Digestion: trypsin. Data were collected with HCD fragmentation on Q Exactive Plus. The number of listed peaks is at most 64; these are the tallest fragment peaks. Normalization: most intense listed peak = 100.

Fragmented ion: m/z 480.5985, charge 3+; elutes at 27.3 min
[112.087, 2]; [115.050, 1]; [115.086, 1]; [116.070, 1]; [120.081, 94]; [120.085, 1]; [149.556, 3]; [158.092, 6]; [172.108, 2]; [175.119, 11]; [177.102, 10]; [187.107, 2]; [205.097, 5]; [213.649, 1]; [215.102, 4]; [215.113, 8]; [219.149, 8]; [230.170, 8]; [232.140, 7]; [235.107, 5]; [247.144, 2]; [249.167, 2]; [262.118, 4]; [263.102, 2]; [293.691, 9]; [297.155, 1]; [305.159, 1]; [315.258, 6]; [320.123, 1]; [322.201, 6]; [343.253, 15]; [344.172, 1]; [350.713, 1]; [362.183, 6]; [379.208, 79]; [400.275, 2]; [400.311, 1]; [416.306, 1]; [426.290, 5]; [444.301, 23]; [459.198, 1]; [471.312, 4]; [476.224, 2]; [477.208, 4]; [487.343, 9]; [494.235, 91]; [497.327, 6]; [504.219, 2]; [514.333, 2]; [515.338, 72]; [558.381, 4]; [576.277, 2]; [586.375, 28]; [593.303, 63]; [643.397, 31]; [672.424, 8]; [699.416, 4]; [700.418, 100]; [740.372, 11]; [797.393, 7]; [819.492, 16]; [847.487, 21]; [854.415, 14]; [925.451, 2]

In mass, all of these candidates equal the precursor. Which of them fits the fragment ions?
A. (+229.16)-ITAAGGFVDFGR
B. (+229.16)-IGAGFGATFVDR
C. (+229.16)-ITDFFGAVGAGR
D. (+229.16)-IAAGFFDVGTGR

Choice A ((+229.16)-ITAAGGFVDFGR). Matching b and y ions: 17 for A, 4 for B, 4 for C and 3 for D.

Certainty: high
Fragment annotation:
ion	m/z
y1	175.119
y2	232.140
y3	379.208
y4	494.235
y5	593.303
y5 2+	297.155
y6	740.372
y7	797.393
y8	854.415
y9	925.451
b1	343.253
b2	444.301
b3	515.338
b4	586.375
b5	643.397
b6	700.418
b7	847.487
y1-NH3	158.092
y2-NH3	215.113
y3-NH3	362.183
y4-H2O	476.224
y4-NH3	477.208
y5-NH3	576.277
b2-H2O	426.290
b3-H2O	497.327
a1	315.258
a2	416.306
a3	487.343
a4	558.381
a6	672.424
a7	819.492
GG internal	115.050
GF-CO internal	177.102
VD-CO internal	187.107
GF internal	205.097
VD internal	215.102
FV-CO internal	219.149
DF-CO internal	235.107
FV internal	247.144
GGF internal	262.118
DF internal	263.102
DFG internal	320.123
R-NH3 immonium	112.087
F immonium	120.081
tag ion	230.170